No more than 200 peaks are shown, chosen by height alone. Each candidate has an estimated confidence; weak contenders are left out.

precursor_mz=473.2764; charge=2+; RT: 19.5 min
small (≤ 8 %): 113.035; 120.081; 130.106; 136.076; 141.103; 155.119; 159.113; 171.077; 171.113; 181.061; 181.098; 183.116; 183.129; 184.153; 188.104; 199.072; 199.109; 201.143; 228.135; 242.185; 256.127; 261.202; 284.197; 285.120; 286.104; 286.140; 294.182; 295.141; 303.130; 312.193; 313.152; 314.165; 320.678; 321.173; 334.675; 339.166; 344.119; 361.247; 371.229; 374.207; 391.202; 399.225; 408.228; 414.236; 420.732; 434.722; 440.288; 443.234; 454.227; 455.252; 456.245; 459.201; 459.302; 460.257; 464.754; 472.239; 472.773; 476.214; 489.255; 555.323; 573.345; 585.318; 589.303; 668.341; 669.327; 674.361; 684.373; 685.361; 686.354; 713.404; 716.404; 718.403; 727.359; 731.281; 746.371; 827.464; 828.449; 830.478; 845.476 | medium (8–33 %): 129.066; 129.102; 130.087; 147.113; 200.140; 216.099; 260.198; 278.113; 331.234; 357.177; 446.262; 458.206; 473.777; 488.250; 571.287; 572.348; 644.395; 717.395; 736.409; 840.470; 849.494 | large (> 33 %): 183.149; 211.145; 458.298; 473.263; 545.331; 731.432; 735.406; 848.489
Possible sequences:
1) PLYNPTIK	0.99
Modifications: none
Formula: C45H72N10O12
Error: +5.4 ppm
Intensity explained: 61%
Bonds covered: 7 of 7
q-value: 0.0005
Protein match: Methyl-coenzyme M reductase subunit beta (mcrB, Q6LWZ9)
Residues: 29-36
Precursor neutral mass: 944.538 Da
Termini: one end was not made by the enzyme
Order taken from the database: none
Peak labels: 129.102 y1-H2O; 130.087 y1-NH3; 130.106 y1-H2O iso1; 136.076 immonium Y; 147.113 y1; 171.113 internal-PT-CO; 181.098 internal-PT-H2O; 183.149 a2; 184.153 a2 iso1; 199.109 internal-PT; 211.145 b2; 242.185 y2-H2O; 260.198 y2; 261.202 y2 iso1; 278.113 internal-YN; 294.182 internal-PTI-H2O; 295.141 internal-NPT-H2O; 312.193 internal-PTI; 313.152 internal-NPT; 361.247 y3; 374.207 b3; 391.202 internal-LYN; 440.288 y4-H2O; 458.298 y4; 459.302 y4 iso1; 460.257 a4; 464.754 precursor-NH3²⁺; 476.214 internal-YNPT; 488.250 b4; 489.255 b4 iso1; 555.323 y5-NH3; 572.348 y5; 668.341 b6-H2O; 669.327 b6-NH3; 686.354 b6; 717.395 y6-H2O; 718.403 y6-H2O iso1; 735.406 y6; 736.409 y6 iso1; 830.478 y7-H2O; 848.489 y7; 849.494 y7 iso1

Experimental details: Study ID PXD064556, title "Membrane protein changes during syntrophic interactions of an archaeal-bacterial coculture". The study covers Nitratidesulfovibrio vulgaris str. Hildenborough and Methanococcus maripaludis S2. Experimental condition: treatment: monoculture; material: whole cells; medium: CCMA medium, anaerobic, 37 °C; time: stationary phase. Cleavage enzyme: trypsin. Instrument and fragmentation method: Orbitrap Exploris 480, HCD.